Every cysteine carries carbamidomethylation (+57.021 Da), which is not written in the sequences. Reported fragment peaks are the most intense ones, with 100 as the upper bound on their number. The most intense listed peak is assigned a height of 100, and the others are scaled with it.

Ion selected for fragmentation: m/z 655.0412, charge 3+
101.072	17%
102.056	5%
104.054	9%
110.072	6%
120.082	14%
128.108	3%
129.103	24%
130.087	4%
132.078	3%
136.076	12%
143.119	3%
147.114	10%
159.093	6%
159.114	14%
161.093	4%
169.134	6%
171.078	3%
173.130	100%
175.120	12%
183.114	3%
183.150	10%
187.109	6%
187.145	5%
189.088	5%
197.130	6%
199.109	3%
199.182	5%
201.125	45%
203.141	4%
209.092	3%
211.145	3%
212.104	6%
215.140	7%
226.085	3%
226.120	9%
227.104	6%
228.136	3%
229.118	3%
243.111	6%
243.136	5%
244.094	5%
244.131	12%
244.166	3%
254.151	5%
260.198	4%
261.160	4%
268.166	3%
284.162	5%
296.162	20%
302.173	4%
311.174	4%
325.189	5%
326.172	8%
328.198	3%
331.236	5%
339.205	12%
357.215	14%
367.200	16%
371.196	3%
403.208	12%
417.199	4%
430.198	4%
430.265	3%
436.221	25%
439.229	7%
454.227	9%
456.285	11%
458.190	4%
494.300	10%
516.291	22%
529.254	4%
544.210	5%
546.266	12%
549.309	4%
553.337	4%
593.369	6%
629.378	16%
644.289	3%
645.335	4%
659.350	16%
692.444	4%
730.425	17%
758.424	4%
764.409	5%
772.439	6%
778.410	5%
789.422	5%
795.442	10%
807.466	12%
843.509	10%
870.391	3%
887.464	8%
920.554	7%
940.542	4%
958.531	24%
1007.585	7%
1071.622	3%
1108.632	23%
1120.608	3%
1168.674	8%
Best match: DKIPVNQPIDLTLLNNR (near certain)
Modifications: none; Theoretical neutral mass: 1962.0898 Da; Bonds covered: 12 of 16; Order taken from the database: D1-K2, P4-V5, N6-Q7
Identified fragments:
- y1 +R, 175.12
- y3 +NN, 403.21
- y4 +L, 516.29
- y5 +L, 629.38
- y6 +T, 730.43
- y7 +L, 843.51
- y8 +D, 958.53
- y9 +I, 1071.62
- y10 +P, 1168.67
- b2 +DK, 244.13
- b3 +I, 357.22
- b5 +PV, 553.34
- b7 +NQ, 795.44
- b10 +PID, 1120.61
- b2-H2O, 226.12
- b2-NH3, 227.10
- b3-H2O, 339.21
- b5-H2O²⁺, 268.17
- b6-H2O²⁺, 325.19
- b7-NH3, 778.41
- b14-NH3²⁺, 772.44
- int PVN, 311.17
- int PID, 326.17
- int PVNQ, 439.23
- immonium Q, 101.07
Probable second peptide in the scan: SVQDVDPEMADILNQER (3+, m/z 653.65): b2 187.11, b4 430.20, y4 546.27, b6 644.29, y5 659.35, b8 870.39, y7 887.46

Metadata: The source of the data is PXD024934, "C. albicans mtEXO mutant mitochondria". Sample species: Candida albicans. Proteolytic enzyme: trypsin. Instrument = LTQ Orbitrap Elite; fragmentation = HCD.